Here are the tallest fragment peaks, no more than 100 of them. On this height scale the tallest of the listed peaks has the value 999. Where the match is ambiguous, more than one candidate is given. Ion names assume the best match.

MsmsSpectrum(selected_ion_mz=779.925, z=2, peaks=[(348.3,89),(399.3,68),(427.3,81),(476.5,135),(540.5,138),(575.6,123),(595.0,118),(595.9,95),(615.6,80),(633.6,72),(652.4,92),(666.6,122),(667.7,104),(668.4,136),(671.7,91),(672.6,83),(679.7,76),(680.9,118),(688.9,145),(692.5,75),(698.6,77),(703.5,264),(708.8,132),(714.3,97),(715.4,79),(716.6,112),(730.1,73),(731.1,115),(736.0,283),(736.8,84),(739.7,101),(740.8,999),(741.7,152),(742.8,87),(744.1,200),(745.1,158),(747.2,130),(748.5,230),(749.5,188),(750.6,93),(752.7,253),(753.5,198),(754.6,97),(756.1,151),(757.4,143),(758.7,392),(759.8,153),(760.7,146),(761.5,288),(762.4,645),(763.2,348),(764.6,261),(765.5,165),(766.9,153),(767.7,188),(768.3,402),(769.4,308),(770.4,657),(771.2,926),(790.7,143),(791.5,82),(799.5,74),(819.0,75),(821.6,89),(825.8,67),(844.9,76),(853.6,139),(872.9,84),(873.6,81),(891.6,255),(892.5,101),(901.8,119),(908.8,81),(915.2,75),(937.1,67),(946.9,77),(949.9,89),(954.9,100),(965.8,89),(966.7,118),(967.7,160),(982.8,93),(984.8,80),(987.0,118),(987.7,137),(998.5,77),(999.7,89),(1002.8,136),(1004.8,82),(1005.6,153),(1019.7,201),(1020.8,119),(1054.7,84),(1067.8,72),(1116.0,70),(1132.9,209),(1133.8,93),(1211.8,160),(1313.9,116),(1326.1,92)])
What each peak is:
mz,ion
348.3,y3
399.3,a4
427.3,b4
540.5,b5
575.6,y5
668.4,b6
703.5,y6
771.2,precursor-H2O++
790.7,y7
891.6,y8
892.5,y8 M+1
966.7,b9-H2O
967.7,b9-NH3
984.8,b9
1019.7,y9
1020.8,y9 M+1
1132.9,y10
1133.8,y10 M+1
1211.8,b11
1326.1,b12
Plausible peptides:
1. VVDILQTSQNLNSK | 99%
Elemental formula: C66H115N19O24 | Calculated monoisotopic mass: 1557.8362 Da | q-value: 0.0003 | Observed mass: 1557.835 Da

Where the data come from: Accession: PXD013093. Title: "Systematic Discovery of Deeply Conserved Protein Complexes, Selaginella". Sampled organism(s): Selaginella moellendorffii. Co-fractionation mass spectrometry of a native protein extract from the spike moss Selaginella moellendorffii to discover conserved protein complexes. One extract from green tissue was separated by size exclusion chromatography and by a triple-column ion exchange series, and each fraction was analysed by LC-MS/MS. Protein cleavage by trypsin. The peptides were measured on Orbitrap Fusion Lumos. The fragment scans are low resolution (about ±0.5 m/z).